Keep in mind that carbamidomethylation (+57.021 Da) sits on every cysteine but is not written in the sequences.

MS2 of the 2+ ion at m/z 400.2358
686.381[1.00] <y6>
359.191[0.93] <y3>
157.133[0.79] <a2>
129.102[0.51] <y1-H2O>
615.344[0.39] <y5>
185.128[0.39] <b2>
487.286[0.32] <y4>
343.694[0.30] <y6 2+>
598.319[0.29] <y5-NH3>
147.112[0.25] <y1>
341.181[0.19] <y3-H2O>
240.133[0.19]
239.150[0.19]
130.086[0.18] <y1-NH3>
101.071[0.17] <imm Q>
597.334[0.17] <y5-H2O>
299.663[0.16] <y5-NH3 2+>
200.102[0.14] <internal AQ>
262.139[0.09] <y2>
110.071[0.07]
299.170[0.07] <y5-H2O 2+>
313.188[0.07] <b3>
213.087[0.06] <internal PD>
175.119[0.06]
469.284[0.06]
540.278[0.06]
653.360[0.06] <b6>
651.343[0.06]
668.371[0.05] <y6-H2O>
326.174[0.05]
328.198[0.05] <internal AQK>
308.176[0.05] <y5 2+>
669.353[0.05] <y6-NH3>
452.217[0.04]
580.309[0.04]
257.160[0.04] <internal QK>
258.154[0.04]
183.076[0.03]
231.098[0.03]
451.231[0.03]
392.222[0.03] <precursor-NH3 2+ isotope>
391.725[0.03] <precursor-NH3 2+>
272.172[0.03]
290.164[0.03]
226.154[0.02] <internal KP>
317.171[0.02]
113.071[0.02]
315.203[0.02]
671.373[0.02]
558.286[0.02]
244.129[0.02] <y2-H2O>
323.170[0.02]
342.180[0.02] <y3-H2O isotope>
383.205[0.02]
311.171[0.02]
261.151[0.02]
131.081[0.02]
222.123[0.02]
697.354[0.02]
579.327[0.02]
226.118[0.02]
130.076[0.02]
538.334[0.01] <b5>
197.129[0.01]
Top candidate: LAQKPDK [very strong]
PTMs: none
Chemical formula: C35H62N10O11
Monoisotopic mass: 798.4600 Da
Precursor mass error: -3.6 ppm
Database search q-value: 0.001
Species: Mus musculus
Residues the ladder does not order: none

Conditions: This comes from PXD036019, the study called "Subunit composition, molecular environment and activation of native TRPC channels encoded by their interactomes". Organisms in this study: Mus musculus and Rattus norvegicus. The sample: material: brain plasma membrane-enriched fraction; genotype: TRPC1 knockout; treatment: affinity purification with anti-TRPC1 antibodies (1A+1B); extract: solubilised in ComplexioLyte CL-91. Digestion was done with trypsin.